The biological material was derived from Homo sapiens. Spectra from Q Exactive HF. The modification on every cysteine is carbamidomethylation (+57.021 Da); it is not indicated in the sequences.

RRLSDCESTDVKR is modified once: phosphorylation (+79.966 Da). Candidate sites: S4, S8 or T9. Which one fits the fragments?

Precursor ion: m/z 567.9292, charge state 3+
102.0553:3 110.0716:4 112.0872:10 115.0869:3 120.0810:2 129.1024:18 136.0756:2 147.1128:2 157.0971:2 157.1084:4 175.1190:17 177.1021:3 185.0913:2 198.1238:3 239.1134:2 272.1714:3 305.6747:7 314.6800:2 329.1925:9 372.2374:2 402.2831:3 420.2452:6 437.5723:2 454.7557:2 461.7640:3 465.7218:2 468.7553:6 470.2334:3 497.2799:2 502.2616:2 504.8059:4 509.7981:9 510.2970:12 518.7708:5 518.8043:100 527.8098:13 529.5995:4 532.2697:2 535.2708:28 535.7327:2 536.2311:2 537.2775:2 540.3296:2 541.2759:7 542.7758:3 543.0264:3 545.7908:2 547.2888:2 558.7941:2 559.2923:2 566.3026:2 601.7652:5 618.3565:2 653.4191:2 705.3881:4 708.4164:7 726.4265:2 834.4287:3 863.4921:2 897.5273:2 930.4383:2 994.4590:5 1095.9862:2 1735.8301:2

Modification at S4 explains y6 at 705.3881, y7 at 834.4287 and y8 at 994.4590; modification at S8 does not. A modification at S4 accounts for y6 at 705.3881, y7 at 834.4287 and y8 at 994.4590, whereas one at T9 does not. S4 is the modified position, so the peptide reads RRLS(+79.97)DCESTDVKR.

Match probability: 99%
Assigned peaks: 102.0553 (Imm-E) | 112.0872 (Imm-R-NH3) | 157.1084 (b2^2) | 175.1190 (y1) | 305.6747 (b5-H3PO4^2) | 402.2831 (y3) | 535.2708 (precursor-H3PO4^3) | 601.7652 (b10-H3PO4^2) | 618.3565 (y5) | 705.3881 (y6) | 834.4287 (y7) | 994.4590 (y8)